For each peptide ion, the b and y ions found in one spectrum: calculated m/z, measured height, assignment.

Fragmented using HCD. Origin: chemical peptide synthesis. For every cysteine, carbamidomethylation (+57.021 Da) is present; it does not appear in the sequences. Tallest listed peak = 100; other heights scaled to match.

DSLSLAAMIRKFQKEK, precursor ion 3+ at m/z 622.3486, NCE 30
Masse 147.113, Int. 12 y1+
Masse 203.066, Int. 11 b2+
Masse 276.155, Int. 1 y2+
Masse 316.150, Int. 4 b3+
Masse 403.182, Int. 5 b4+
Masse 404.250, Int. 2 y3+
Masse 482.290, Int. 1 y7++
Masse 532.309, Int. 2 y4+
Masse 538.832, Int. 1 y8++
Masse 587.304, Int. 2 b6+
Masse 593.834, Int. 1 b11++
Masse 604.353, Int. 6 y9++
Masse 639.871, Int. 16 y10++
Masse 675.390, Int. 43 y11++
Masse 731.932, Int. 37 y12++
Masse 775.448, Int. 100 y13++
Masse 831.990, Int. 27 y14++
Masse 875.506, Int. 2 y15++

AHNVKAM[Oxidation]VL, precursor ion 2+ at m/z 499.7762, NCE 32
Masse 132.102, Int. 6 y1+
Masse 209.103, Int. 100 b2+
Masse 231.170, Int. 9 y2+
Masse 311.177, Int. 2 b6++
Masse 323.146, Int. 16 b3+
Masse 378.206, Int. 4 y3+
Masse 422.215, Int. 10 b4+
Masse 434.229, Int. 12 b8++
Masse 464.258, Int. 33 y8++
Masse 550.310, Int. 3 b5+
Masse 577.338, Int. 11 y5+
Masse 621.347, Int. 5 b6+
Masse 676.406, Int. 10 y6+
Masse 768.382, Int. 7 b7+
Masse 790.449, Int. 29 y7+
Masse 867.451, Int. 3 b8+

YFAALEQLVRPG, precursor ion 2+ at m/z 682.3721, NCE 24
Masse 173.092, Int. 100 y2+
Masse 311.139, Int. 32 b2+
Masse 329.193, Int. 39 y3+
Masse 382.176, Int. 24 b3+
Masse 428.262, Int. 16 y4+
Masse 453.213, Int. 14 b4+
Masse 527.306, Int. 2 y10++
Masse 541.346, Int. 10 y5+
Masse 566.297, Int. 8 b5+
Masse 596.330, Int. 31 b10++
Masse 669.404, Int. 16 y6+
Masse 695.340, Int. 3 b6+
Masse 798.447, Int. 29 y7+
Masse 823.398, Int. 3 b7+
Masse 911.531, Int. 22 y8+
Masse 936.483, Int. 5 b8+
Masse 982.568, Int. 15 y9+
Masse 1035.551, Int. 8 b9+
Masse 1053.605, Int. 27 y10+
Masse 1191.652, Int. 16 b10+

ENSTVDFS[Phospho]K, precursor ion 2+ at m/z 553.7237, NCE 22
Masse 147.113, Int. 7 y1+
Masse 244.093, Int. 17 b2+
Masse 314.111, Int. 13 y2+
Masse 331.125, Int. 4 b3+
Masse 432.173, Int. 9 b4+
Masse 461.180, Int. 15 y3+
Masse 489.202, Int. 4 y8++
Masse 531.241, Int. 5 b5+
Masse 576.207, Int. 100 y4+
Masse 675.275, Int. 54 y5+
Masse 776.323, Int. 28 y6+
Masse 863.355, Int. 53 y7+
Masse 977.398, Int. 3 y8+

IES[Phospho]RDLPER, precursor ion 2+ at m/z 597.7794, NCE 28
Masse 175.119, Int. 55 y1+
Masse 243.134, Int. 3 b2+
Masse 304.162, Int. 3 y2+
Masse 393.217, Int. 33 y6++
Masse 401.214, Int. 47 y3+
Masse 476.716, Int. 32 y7++
Masse 514.298, Int. 100 y4+
Masse 541.237, Int. 5 y8++
Masse 566.233, Int. 4 b4+
Masse 629.325, Int. 10 y5+
Masse 681.260, Int. 28 b5+
Masse 794.344, Int. 21 b6+
Masse 1020.440, Int. 11 b8+

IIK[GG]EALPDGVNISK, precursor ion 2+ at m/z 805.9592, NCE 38
Masse 147.113, Int. 9 y1+
Masse 227.175, Int. 7 b2+
Masse 234.145, Int. 31 y2+
Masse 347.229, Int. 9 y3+
Masse 415.224, Int. 3 y8++
Masse 461.272, Int. 36 y4+
Masse 469.313, Int. 17 b3+
Masse 560.340, Int. 4 y5+
Masse 598.356, Int. 3 b4+
Masse 617.362, Int. 34 y6+
Masse 669.393, Int. 9 b5+
Masse 692.875, Int. 1 y12++
Masse 732.389, Int. 7 y7+
Masse 782.477, Int. 5 b6+
Masse 829.441, Int. 100 y8+
Masse 942.525, Int. 17 y9+
Masse 1013.563, Int. 20 y10+
Masse 1142.605, Int. 15 y11+
Masse 1384.743, Int. 4 y12+

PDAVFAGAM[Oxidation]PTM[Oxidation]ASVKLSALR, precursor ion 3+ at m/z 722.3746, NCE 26
Masse 175.119, Int. 3 y1+
Masse 213.087, Int. 18 b2+
Masse 284.124, Int. 51 b3+
Masse 383.193, Int. 46 b4+
Masse 446.272, Int. 3 y4+
Masse 530.261, Int. 18 b5+
Masse 559.356, Int. 3 y5+
Masse 601.298, Int. 18 b6+
Masse 645.366, Int. 34 y12++
Masse 658.320, Int. 3 b7+
Masse 718.884, Int. 16 y13++
Masse 729.357, Int. 5 b8+
Masse 754.402, Int. 13 y14++
Masse 782.913, Int. 74 y15++
Masse 818.431, Int. 64 y16++
Masse 873.552, Int. 5 y8+
Masse 876.392, Int. 7 b9+
Masse 891.966, Int. 100 y17++
Masse 941.500, Int. 15 y18++
Masse 944.589, Int. 3 y9+
Masse 977.018, Int. 11 y19++
Masse 1034.532, Int. 8 y20++
Masse 1091.624, Int. 2 y10+
Masse 1289.725, Int. 11 y12+

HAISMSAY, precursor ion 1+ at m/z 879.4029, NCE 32
Masse 182.081, Int. 3 y1+
Masse 209.103, Int. 100 b2+
Masse 253.118, Int. 2 y2+
Masse 322.187, Int. 45 b3+
Masse 340.150, Int. 3 y3+
Masse 409.219, Int. 23 b4+
Masse 471.191, Int. 2 y4+
Masse 540.260, Int. 12 b5+
Masse 627.292, Int. 14 b6+
Masse 698.329, Int. 11 b7+

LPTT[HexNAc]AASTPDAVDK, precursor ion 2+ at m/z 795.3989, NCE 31
Masse 147.113, Int. 11 y1+
Masse 211.144, Int. 30 b2+
Masse 262.140, Int. 30 y2+
Masse 312.192, Int. 24 b3+
Masse 361.208, Int. 7 y3+
Masse 432.245, Int. 26 y4+
Masse 547.272, Int. 2 y5+
Masse 644.325, Int. 96 y6+
Masse 745.373, Int. 37 y7+
Masse 832.405, Int. 82 y8+
Masse 903.442, Int. 100 y9+
Masse 974.479, Int. 62 y10+
Masse 1158.552, Int. 4 b10+

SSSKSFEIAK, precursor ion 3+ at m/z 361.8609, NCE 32
Masse 147.113, Int. 89 y1+
Masse 175.071, Int. 33 b2+
Masse 218.150, Int. 100 y2+
Masse 331.234, Int. 43 y3+
Masse 390.198, Int. 13 b4+
Masse 411.740, Int. 8 y7++
Masse 455.256, Int. 7 y8++
Masse 460.277, Int. 18 y4+
Masse 477.230, Int. 18 b5+
Masse 498.772, Int. 6 y9++
Masse 607.345, Int. 22 y5+
Masse 694.377, Int. 87 y6+
Masse 753.341, Int. 3 b7+
Masse 822.472, Int. 6 y7+

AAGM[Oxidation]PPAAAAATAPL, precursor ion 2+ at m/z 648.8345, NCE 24
Masse 200.103, Int. 1 b3+
Masse 229.155, Int. 100 y2+
Masse 300.192, Int. 5 y3+
Masse 347.138, Int. 9 b4+
Masse 612.281, Int. 2 b7+
Masse 683.318, Int. 2 b8+
Masse 754.355, Int. 4 b9+
Masse 825.392, Int. 3 b10+
Masse 896.429, Int. 3 b11+
Masse 950.531, Int. 3 y11+
Masse 997.477, Int. 3 b12+
Masse 1068.514, Int. 21 b13+

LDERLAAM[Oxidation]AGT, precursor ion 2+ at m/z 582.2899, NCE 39
Masse 120.066, Int. 37 y1+
Masse 177.087, Int. 16 y2+
Masse 229.118, Int. 12 b2+
Masse 248.124, Int. 2 y3+
Masse 314.177, Int. 2 b5++
Masse 349.695, Int. 4 b6++
Masse 385.214, Int. 8 b7++
Masse 395.159, Int. 1 y4+
Masse 458.731, Int. 6 b8++
Masse 494.250, Int. 1 b9++
Masse 514.262, Int. 24 b4+
Masse 627.346, Int. 10 b5+
Masse 698.383, Int. 30 b6+
Masse 769.420, Int. 100 b7+
Masse 916.456, Int. 22 b8+
Masse 987.493, Int. 6 b9+